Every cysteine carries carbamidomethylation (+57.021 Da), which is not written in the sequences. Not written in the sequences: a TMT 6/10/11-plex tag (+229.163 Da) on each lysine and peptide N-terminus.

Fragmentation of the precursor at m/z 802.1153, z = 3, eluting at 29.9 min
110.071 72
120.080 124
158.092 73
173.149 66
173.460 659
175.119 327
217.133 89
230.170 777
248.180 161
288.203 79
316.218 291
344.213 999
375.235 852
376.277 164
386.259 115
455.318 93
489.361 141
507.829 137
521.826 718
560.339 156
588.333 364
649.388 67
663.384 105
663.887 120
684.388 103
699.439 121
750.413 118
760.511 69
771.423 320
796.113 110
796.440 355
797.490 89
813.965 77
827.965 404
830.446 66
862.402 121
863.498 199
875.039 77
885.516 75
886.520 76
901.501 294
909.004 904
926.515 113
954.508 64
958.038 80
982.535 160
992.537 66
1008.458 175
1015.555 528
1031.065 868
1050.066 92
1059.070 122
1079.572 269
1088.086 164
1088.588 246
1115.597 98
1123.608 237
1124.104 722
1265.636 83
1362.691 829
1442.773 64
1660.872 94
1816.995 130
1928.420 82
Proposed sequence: NPFPKPGESEIFIDSIR
Match confidence: high, 99%
Modifications: only the fixed ones
Monoisotopic mass: 2403.3204 Da
Error: +1.5 ppm
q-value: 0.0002
Protein: Leucine-rich repeat-containing protein 18 (LRRC18, Q8N456)
Position in protein: 177-193
Taxon: Homo sapiens
Order not fixed by the main ion series: P4-K5, G7-E8
Matched peaks:
* 120.080 = immonium F
* 158.092 = y1-NH3
* 175.119 = y1
* 230.170 = intact tag
* 288.203 = y2
* 316.218 = a1
* 344.213 = b1
* 375.235 = y3
* 455.318 = int. PK
* 521.826 = b5²⁺
* 560.339 = a3
* 588.333 = b3
* 663.384 = b8²⁺
* 663.887 = b8²⁺ isotope
* 699.439 = int. PFPK
* 750.413 = y6
* 771.423 = b10²⁺
* 796.113 = precursor-H2O³⁺
* 796.440 = precursor-NH3³⁺
* 827.965 = b11²⁺
* 863.498 = y7
* 901.501 = b12²⁺
* 909.004 = y14²⁺
* 958.038 = b13²⁺
* 982.535 = y15²⁺
* 992.537 = y8
* 1015.555 = b14²⁺
* 1031.065 = y16²⁺
* 1050.066 = b15-H2O²⁺
* 1059.070 = b15²⁺
* 1079.572 = y9
* 1265.636 = y11
* 1362.691 = y12
* 1816.995 = y14

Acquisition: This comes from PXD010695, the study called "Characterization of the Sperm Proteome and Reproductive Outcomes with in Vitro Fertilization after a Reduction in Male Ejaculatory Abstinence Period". The sample is from Homo sapiens. The sample: material: sperm from semen; clinical group: normal. The protein sample was treated with trypsin for digestion. The measurements used Orbitrap Fusion as the mass spectrometer and HCD for fragmentation.